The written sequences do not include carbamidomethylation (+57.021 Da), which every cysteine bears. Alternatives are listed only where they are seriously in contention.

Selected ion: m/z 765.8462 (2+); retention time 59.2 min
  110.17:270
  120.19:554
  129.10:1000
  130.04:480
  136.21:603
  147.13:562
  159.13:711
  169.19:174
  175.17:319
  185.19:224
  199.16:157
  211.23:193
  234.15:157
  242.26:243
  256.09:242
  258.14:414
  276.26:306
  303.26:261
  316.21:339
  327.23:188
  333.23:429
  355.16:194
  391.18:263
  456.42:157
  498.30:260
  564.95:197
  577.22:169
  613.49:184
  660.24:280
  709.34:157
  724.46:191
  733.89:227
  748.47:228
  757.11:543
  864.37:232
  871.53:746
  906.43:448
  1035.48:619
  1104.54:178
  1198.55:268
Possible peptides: {"[+26.0157]-RGDTTSFDEYWK": "about even"}
Peaks accounted for: y1 +K (147.13), y2 +W (333.23), b3 +[+26.0157]-RGD (355.16), b4 +T (456.42), b8 (906.43), b9 +E (1035.48), b10 +Y (1198.55), y1-H2O (129.10), y2-NH3 (316.21), a3 (327.23), parent-H2O++ (757.11), imm. F (120.19), imm. Y (136.21), imm. W (159.13)

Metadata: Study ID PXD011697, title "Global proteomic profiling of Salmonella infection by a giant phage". Sample details: organism: Salmonella enterica serovar Typhimurium; material: cells; medium: M9CA medium with glucose. Peptides were generated by digestion with trypsin. Source instrument: Orbitrap Fusion Lumos. Fragment masses are of low resolution, good to about 0.5 m/z.